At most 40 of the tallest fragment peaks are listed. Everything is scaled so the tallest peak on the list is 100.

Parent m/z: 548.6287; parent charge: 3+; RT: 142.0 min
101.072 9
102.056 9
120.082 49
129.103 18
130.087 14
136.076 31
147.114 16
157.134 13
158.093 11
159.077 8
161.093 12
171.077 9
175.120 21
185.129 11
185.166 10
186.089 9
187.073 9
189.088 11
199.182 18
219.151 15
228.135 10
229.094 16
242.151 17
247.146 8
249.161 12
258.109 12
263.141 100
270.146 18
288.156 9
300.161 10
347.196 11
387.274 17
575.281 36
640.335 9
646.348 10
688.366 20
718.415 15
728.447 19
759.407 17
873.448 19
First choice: TSVLADALNAINNAEK
How sure: 0.99
Lower-ranked matches: nothing close
Chemical formula: C69H118N20O26 | Calculated mass: 1642.8526 Da | Precursor mass error: +7.1 ppm | Matched intensity: 35% | Backbone bonds with an ion: 8 of 15 | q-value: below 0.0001 | Protein match: Small ribosomal subunit protein uS8A (RPS22A, Q96W54) | Organism: Candida albicans | Order not shown by the fragments: T1-S2, L4-L8, A14-E15
Fragment ions: 147.114 y1 | 347.196 y3 | 575.281 y5 | 688.366 y6 | 759.407 y7 | 873.448 y8 | 189.088 b2 | 288.156 b3 | 129.103 y1-H2O | 130.087 y1-NH3 | 171.077 b2-H2O | 270.146 b3-H2O | 640.335 b7-H2O | 161.093 a2 | 258.109 int(ADA) | 102.056 imm E

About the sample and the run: Organism of origin: Candida albicans. Isolated mitochondria; filter-aided sample preparation with trypsin digestion on 30 kDa spin filters; LC-MS/MS on an LTQ Orbitrap Elite. Conditions of this sample: material: isolated mitochondria; extract: FASP trypsin digest. Proteolysis: trypsin. Instrument = LTQ Orbitrap Elite; fragmentation = HCD.